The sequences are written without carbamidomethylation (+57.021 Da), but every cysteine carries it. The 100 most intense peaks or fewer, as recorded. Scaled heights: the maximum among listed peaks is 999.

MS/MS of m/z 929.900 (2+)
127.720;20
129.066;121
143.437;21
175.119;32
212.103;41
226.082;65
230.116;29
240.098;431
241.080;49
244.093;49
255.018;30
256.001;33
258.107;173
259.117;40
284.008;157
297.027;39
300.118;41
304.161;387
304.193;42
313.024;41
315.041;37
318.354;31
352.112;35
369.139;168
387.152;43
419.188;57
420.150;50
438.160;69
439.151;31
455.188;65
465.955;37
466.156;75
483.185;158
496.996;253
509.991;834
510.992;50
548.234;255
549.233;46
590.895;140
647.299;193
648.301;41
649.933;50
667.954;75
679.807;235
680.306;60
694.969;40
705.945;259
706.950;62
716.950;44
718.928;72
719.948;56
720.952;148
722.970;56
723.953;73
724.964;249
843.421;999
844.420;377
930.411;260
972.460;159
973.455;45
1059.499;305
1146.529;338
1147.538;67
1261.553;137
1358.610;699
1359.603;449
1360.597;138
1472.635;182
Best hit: EQENPDSSEPVVEDER
Probability correct: 99%
Mods: none; Chemical formula: C74H115N21O35; Share of listed intensity explained: 62%; Backbone bonds with an ion: 13 of 15; Species: Homo sapiens; Observed mass: 1857.785 Da; Residues the ladder does not order: E1-Q2, P10-V11
Annotation: 175.119 (y1 +R) | 304.161 (y2 +E) | 419.188 (y3 +D) | 548.234 (y4 +E) | 647.299 (y5 +V) | 843.421 (y7 +PV) | 972.460 (y8 +E) | 1059.499 (y9 +S) | 1146.529 (y10 +S) | 1261.553 (y11 +D) | 1358.610 (y12 +P) | 679.807 (y12(2+)) | 258.107 (b2 +EQ) | 387.152 (b3 +E) | 240.098 (b2-H2O) | 241.080 (b2-NH3) | 369.139 (b3-H2O) | 483.185 (b4-H2O) | 230.116 (a2) | 212.103 (NP internal) | 226.082 (EN-H2O internal) | 244.093 (EN internal) | 300.118 (PDS internal) | 549.233 (y4 13C) | 648.301 (y5 13C) | 680.306 (y12(2+) 13C) | 844.420 (y7 13C) | 973.455 (y8 13C) | 1147.538 (y10 13C) | 1359.603 (y12 13C) | 1360.597 (y12 13C2)

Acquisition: The analysed material came from Homo sapiens. Fragmentation mode: HCD.